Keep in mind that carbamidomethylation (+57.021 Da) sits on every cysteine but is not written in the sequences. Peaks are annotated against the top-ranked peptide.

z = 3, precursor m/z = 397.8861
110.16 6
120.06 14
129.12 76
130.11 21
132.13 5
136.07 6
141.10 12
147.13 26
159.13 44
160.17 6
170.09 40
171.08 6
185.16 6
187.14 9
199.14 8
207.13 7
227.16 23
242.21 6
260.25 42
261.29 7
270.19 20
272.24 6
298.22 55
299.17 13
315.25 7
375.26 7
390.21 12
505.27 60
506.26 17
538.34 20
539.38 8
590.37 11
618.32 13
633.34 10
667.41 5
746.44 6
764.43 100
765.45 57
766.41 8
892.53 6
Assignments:
147.13  y(1)+
260.25  y(2)+
375.26  y(3)+
538.34  y(4)+
667.41  y(5)+
764.43  y(6)+
892.53  y(7)+
298.22  y(7)+++
129.12  y(1)-H2O+
242.21  y(2)-H2O+
746.44  y(6)-H2O+
272.24  a(2)+
136.07  Y immonium
159.13  W immonium
539.38  y(4)+ isotope
765.45  y(6)+ isotope
Proposed sequence: IWKPEYDLK [almost certain]
Molecular formula: C58H86N12O15 | Mass error: +2.4 ppm | Intensity explained: 58% | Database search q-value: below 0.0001 | Protein match: Cell division protein SepF (Nmar_1726, A9A2U5) | Species: Nitrosopumilus maritimus | Observed mass: 1190.636 Da | Residues whose order the peaks leave open: I1-W2

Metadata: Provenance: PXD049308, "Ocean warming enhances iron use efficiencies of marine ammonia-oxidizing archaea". Species: Nitrosopumilus maritimus SCM1. Sample conditions: strain: SCM1; material: whole cells; medium: trace metal clean medium with 1 mM ammonia. Protease for the digest: trypsin. Instrument used: Orbitrap Fusion. MS2 resolution: low (0.5 m/z tolerance).